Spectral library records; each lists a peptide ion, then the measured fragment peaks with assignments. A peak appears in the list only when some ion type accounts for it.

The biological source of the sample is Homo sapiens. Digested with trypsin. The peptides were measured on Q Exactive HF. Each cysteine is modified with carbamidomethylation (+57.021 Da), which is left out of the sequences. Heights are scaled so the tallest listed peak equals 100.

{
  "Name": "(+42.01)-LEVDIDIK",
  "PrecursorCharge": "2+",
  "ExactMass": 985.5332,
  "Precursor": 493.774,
  "msms": [[72.081,19.9,"immonium V"],[84.044,2.7,"immonium E-H2O"],[84.081,9.9,"immonium K-NH3"],[86.097,52.3,"immonium L/I"],[102.055,2.7,"immonium E"],[128.107,100.0,"a(1)"],[129.102,16.8,"y(1)-H2O"],[130.086,8.7,"y(1)-NH3"],[147.112,19.7,"y(1)"],[201.123,5.9,"EV-CO internal"],[215.102,4.0,"VD internal"],[229.118,5.6,"EV internal"],[242.186,2.6,"y(2)-H2O"],[257.149,30.5,"a(2)"],[260.196,39.4,"y(2)"],[267.133,6.0,"b(2)-H2O"],[285.144,29.1,"b(2)"],[344.145,12.4,"EVD internal"],[375.224,8.6,"y(3)"],[443.213,15.3,"VDID internal"],[488.306,8.6,"y(4)"],[499.238,5.5,"b(4)"],[603.334,10.9,"y(5)"],[702.400,20.6,"y(6)"],[831.443,9.5,"y(7)"]]
}
Match confidence: very likely